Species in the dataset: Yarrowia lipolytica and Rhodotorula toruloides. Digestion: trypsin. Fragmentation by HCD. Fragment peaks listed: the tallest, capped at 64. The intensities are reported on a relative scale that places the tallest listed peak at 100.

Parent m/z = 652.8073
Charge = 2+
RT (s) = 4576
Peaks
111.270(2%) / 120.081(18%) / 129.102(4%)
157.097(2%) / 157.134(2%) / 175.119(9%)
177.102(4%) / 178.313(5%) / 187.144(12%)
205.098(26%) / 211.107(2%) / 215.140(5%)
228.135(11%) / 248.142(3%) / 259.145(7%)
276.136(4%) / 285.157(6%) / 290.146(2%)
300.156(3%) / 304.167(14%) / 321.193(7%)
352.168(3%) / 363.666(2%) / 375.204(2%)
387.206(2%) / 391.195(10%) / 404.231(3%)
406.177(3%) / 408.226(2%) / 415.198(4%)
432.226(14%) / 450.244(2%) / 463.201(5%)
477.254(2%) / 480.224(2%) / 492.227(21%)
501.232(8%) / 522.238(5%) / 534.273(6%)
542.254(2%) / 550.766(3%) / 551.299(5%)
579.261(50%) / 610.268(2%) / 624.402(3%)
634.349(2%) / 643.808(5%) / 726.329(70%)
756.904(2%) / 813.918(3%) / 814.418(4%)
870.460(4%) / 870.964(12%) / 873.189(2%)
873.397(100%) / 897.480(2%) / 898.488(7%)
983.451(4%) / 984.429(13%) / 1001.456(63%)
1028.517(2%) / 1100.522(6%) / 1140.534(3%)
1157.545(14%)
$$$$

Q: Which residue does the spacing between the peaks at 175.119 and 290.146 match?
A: The gap equals 115.027 and corresponds to aspartate (D), which has a residue mass of 115.027.

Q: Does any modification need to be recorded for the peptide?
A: No, there is none to report.

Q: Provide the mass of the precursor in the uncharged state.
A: It comes to 1303.600 Da, via (m/z − 1.00728) × 2.

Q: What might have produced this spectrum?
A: FGVQFFGMTDR (secure, 99%)

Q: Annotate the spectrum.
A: 120.08 -> Imm-F | 129.10 -> internal-GV-CO | 157.10 -> internal-GV | 175.12 -> y1 | 177.10 -> a2 | 205.10 -> b2 | 228.14 -> internal-VQ | 248.14 -> internal-QF-CO | 276.14 -> internal-QF | 285.16 -> internal-GVQ | 290.15 -> y2 | 304.17 -> b3 | 352.17 -> internal-FFG | 363.67 -> y6^2 | 375.20 -> internal-VQF | 391.20 -> y3 | 404.23 -> a4 | 415.20 -> b4-NH3 | 432.23 -> b4 | 480.22 -> internal-QFFG | 492.23 -> y8-H2O^2 | 501.23 -> y8^2 | 522.24 -> y4 | 542.25 -> y9-NH3^2 | 550.77 -> y9^2 | 579.26 -> y5 | 643.81 -> p-H2O^2 | 726.33 -> y6 | 873.40 -> y7 | 983.45 -> y8-H2O | 984.43 -> y8-NH3 | 1001.46 -> y8 | 1100.52 -> y9 | 1157.55 -> y10

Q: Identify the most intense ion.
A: The ion y7 accounts for m/z 873.397: the last 7 residues (FFGMTDR), charge 1+.

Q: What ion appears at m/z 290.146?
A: The signal at m/z 290.146 is annotated y2: the last 2 residues (DR), charge 1+.

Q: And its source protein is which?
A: 3-isopropylmalate dehydratase (Rt10032_c09g3925, A0A511KHR3, Rhodotorula toruloides), residues 101 to 111 (shared; other genes: 2).

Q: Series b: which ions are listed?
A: b2, b3 and b4.